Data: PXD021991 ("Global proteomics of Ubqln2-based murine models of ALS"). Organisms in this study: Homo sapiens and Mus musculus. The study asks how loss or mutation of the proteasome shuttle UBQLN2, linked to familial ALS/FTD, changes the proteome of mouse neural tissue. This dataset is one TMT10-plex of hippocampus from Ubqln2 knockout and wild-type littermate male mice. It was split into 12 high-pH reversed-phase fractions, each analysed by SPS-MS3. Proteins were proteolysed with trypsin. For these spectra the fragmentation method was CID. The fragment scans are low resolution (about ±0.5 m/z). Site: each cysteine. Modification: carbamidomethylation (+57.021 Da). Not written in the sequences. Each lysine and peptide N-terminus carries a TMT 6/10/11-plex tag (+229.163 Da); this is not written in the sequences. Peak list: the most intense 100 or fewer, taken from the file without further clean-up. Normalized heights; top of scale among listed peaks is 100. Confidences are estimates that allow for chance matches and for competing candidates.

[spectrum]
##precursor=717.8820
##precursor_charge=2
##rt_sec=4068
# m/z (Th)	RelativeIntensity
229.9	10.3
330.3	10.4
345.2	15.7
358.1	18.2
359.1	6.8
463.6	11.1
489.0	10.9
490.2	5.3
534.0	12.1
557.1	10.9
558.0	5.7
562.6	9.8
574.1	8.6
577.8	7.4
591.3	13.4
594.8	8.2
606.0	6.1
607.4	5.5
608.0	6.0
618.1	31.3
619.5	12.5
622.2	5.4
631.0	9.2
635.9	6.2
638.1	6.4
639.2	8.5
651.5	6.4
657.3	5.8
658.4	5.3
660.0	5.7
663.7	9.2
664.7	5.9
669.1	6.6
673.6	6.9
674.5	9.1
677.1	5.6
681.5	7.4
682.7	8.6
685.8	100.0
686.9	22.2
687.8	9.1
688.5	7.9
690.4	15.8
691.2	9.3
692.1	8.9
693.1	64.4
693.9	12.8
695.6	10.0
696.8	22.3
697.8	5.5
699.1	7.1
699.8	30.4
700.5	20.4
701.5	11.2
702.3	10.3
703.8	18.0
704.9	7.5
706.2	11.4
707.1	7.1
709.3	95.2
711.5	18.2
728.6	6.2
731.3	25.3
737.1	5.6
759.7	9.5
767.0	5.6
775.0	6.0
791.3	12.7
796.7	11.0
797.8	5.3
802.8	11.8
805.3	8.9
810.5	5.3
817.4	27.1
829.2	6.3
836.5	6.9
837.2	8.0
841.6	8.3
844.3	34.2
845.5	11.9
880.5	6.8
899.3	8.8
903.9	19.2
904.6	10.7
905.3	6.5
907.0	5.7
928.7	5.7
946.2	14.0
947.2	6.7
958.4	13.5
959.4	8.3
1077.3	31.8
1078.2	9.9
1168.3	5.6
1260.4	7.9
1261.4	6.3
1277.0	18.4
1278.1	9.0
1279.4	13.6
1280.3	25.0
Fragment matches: 817.4 y7, 946.2 y8, 1077.3 y9, 358.1 b1, 618.1 b3, 731.3 b4, 844.3 b5, 958.4 b6, 574.1 y5-NH3, 845.5 b5 isotope, 947.2 y8 isotope, 959.4 b6 isotope, 1078.2 y9 isotope
Shortlist:
* QMELLNTNSR (0.99)
Modifications: only the fixed ones; Elemental formula: C56[13C]4H104N17[15N]O20S; Monoisotopic mass: 1433.7500 Da; Share of listed intensity explained: 18%; Bonds covered: 6 of 9; Neutral mass: 1433.749 Da; Residues the ladder does not order: T7-R10